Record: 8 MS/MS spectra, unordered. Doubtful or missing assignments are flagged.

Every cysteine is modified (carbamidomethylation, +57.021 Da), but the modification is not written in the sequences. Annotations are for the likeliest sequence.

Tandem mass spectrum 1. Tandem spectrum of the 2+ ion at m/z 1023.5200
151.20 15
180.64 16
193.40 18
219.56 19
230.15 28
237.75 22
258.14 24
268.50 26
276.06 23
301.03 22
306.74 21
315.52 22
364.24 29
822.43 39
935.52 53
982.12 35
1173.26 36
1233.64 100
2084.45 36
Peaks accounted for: nothing assigned
Top hit: unknown

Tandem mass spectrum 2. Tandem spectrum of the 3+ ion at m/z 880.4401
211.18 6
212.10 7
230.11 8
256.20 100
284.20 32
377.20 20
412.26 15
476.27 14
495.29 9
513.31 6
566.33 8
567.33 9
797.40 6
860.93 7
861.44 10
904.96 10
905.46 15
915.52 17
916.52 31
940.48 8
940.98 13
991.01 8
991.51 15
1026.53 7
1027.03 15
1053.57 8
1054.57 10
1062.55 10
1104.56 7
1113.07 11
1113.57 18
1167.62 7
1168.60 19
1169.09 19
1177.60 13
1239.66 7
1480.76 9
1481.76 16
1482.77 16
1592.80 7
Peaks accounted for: nothing assigned
Top hit: not identified

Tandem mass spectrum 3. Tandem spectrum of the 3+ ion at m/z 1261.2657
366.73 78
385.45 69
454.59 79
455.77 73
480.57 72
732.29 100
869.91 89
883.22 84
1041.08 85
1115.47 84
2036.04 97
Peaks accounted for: nothing assigned
Top hit: unassigned

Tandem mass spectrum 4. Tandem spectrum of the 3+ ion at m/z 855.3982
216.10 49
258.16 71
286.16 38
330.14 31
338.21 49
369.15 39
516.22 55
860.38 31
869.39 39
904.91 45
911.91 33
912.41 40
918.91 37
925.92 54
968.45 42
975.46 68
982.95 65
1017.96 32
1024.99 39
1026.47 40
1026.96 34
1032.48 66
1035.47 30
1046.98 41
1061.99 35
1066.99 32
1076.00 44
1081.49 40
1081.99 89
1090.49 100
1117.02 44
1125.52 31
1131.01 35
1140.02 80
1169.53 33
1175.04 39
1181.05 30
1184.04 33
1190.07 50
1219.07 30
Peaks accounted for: nothing assigned
Top hit: unassigned

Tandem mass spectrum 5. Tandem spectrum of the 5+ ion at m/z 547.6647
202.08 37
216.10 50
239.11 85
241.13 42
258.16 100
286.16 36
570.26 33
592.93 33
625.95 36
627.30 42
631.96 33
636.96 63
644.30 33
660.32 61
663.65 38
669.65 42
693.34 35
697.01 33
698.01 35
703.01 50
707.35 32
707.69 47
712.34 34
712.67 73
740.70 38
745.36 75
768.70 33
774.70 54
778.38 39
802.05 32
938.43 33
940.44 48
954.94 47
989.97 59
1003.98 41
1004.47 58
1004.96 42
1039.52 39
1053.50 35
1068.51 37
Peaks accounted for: nothing assigned
Top hit: no reliable match

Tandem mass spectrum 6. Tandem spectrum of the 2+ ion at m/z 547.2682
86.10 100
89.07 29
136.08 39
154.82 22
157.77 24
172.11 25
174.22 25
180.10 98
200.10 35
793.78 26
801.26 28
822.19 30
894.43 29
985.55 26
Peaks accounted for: nothing assigned
Top hit: none found

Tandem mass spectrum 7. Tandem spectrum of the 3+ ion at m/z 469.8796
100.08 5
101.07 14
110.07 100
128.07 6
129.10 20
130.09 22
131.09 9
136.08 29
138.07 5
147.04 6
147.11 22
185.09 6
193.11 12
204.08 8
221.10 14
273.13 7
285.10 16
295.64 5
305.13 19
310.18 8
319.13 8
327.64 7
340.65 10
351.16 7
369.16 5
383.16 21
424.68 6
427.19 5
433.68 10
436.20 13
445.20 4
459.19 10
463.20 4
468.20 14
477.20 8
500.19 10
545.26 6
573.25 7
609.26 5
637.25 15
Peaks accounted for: nothing assigned
Top hit: no peptide assigned

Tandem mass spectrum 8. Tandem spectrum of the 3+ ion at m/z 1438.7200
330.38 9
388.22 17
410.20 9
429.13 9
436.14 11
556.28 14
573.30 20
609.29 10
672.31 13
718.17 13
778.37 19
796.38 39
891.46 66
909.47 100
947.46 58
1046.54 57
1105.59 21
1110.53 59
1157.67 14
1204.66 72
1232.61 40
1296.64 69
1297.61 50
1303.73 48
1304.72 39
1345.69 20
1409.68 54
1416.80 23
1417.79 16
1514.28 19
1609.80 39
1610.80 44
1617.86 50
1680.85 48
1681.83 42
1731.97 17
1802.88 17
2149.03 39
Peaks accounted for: nothing assigned
Top hit: no confident match

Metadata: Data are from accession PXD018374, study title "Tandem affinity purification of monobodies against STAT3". Biological source: Homo sapiens. Instrument | Q Exactive.